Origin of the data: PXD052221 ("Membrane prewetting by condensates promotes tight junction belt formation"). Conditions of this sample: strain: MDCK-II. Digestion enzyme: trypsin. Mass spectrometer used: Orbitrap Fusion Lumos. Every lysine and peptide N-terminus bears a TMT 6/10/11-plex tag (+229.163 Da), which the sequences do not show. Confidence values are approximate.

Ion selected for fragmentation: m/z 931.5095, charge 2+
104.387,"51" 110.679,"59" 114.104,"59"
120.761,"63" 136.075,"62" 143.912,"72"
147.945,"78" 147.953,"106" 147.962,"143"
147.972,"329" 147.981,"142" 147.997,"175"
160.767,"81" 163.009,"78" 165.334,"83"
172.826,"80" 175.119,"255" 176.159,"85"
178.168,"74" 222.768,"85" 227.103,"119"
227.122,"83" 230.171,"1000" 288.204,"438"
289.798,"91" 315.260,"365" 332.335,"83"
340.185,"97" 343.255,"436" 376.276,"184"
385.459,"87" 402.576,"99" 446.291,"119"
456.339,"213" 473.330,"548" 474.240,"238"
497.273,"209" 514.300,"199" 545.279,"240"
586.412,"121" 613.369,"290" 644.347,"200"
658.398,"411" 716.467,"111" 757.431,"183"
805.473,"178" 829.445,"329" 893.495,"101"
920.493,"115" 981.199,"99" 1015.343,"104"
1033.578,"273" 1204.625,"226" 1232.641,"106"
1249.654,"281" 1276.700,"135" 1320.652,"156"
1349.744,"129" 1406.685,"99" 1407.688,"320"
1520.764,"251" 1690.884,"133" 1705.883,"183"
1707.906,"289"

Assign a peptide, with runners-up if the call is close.
1. LLSDFLDSEVPELR (prob. 99%)

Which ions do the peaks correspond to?
175.119 [y1], 288.204 [y2], 514.300 [y4], 613.369 [y5], 829.445 [y7], 1204.625 [y10], 1406.685 [y12], 343.255 [b1], 456.339 [b2], 658.398 [b4], 805.473 [b5], 1033.578 [b7], 1249.654 [b9], 497.273 [y4-NH3], 315.260 [a1], 340.185 [int(PEL)], 230.171 [cleaved tag]

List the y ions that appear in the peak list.
y1, y2, y4, y5, y7, y10 and y12.

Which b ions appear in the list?
b1, b2, b4, b5, b7 and b9.

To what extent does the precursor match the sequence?
The mass error is +0.5 ppm, as the calculated m/z is 931.5091.